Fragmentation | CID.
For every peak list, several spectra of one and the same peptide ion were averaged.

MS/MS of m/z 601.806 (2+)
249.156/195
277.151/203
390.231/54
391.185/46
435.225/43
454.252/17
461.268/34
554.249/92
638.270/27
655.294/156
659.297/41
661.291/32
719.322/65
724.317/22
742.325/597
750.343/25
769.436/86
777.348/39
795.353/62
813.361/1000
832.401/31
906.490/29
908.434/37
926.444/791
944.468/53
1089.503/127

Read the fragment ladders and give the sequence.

The precursor's neutral mass is 1201.597 Da, given m/z 601.806 and charge 2+.

For the y series, read from the C-terminus and start from water plus a proton (19.018):
y? 391.185: +372.167 = perhaps W + W
y? 554.249: +163.064 = Y
y? 655.294: +101.045 = T
y? 742.325: +87.031 = S
y? 813.361: +71.036 = A
y? 926.444: +113.083 = L/I
y? 1089.503: +163.059 = Y
MH+ - last y ion: 113.10 = L/I

The b-ion series, read from the N-terminus, with a start of 1.007 (one proton):
b2 277.151: +276.144 = possibly L/I + Y (order not shown)
b3 390.231: +113.080 = L/I
b4 461.268: +71.037 = A

Putting the steps together: LYLASTY{372.167}. This is not a full sequence. I and L are not distinguished.

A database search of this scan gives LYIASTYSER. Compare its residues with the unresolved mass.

SER accounts for the 372.167 gap (calc. 372.176).
Its calculated mass is 1201.598 Da, and the precursor gives 1201.597.

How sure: confident, 99%
Fragment ions:
391.185	y3
554.249	y4
655.294	y5
742.325	y6
813.361	y7
926.444	y8
1089.503	y9
277.151	b2
390.231	b3
461.268	b4
638.270	y5-NH3
724.317	y6-H2O
795.353	y7-H2O
908.434	y8-H2O
249.156	a2